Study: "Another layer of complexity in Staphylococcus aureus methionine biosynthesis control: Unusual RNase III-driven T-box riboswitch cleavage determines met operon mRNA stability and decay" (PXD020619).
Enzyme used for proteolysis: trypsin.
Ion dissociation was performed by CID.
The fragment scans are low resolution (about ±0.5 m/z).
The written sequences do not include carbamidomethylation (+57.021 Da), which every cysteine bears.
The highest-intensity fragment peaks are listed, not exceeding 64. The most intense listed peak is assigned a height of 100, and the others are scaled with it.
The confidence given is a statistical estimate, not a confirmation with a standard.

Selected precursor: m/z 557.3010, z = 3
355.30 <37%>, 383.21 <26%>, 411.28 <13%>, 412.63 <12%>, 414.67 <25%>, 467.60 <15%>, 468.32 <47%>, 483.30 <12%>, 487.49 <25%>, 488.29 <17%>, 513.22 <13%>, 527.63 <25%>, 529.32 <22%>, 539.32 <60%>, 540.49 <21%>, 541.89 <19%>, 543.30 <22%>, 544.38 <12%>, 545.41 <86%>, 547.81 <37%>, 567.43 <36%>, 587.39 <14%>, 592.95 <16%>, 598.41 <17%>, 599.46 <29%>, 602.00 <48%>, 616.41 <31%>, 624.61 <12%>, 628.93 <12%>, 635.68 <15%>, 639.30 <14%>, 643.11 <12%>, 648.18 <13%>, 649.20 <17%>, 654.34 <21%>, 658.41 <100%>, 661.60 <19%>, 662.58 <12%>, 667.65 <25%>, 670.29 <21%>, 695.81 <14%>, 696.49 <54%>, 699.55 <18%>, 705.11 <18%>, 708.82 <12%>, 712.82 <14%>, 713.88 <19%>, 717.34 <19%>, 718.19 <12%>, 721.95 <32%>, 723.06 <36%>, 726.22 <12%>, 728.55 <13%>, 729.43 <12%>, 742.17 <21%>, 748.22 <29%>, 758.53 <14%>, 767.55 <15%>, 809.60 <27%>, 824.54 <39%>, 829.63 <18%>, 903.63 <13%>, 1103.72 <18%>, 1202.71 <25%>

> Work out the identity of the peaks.
y3 +EAK(+8.01) (355.30) | y4 +L (468.32) | y5 +V (567.43) | y6 +E (696.49) | y7 +A (767.55) | y8 +G (824.54) | y14++ (705.11) | b5 (545.41) | b6 +A (616.41) | b9 +TEG (903.63) | b11 +AE (1103.72) | b12 +V (1202.71) | b12++ (602.00) | b13++ +L (658.41) | b14++ +E (723.06) | b15++ +A (758.53) | b6-H2O (598.41) | b11-H2O++ (543.30) | b12-H2O++ (592.95)

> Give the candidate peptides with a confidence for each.
1. FNGILATEGAEVLEAK(+8.01), 0.99

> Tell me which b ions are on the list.
b5, b6, b9, b11, b12, b13, b14 and b15.

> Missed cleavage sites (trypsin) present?
None present.

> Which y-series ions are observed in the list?
y3, y4, y5, y6, y7, y8 and y14.